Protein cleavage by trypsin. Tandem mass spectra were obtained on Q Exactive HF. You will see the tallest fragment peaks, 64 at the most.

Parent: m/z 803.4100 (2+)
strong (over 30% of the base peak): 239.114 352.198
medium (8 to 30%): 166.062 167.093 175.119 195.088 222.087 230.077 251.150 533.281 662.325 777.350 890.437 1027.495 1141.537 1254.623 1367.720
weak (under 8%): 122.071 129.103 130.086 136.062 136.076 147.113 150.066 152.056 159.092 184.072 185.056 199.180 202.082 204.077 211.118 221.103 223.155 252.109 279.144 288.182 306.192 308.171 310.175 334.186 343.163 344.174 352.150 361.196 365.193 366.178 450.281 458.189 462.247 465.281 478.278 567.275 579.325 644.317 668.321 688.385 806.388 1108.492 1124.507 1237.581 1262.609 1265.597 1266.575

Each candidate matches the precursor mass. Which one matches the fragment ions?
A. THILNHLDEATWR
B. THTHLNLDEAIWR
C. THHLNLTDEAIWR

Chosen: A (THILNHLDEATWR).

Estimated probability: 99%
Ion assignments: imm(W) 159.09, y1 175.12, a2 211.12, b2-H2O 221.10, internal HI-CO 223.16, b2 239.11, internal HI 251.15, internal NH 252.11, b3-H2O 334.19, y2-NH3 344.17, b3 352.20, y2 361.20, internal LNH 365.19, internal HLD 366.18, y3 462.25, b4 465.28, internal HILN 478.28, y4 533.28, b5 579.33, y5-H2O 644.32, y5 662.33, y6 777.35, y7 890.44, y8 1027.50, y9-NH3 1124.51, y9 1141.54, y10 1254.62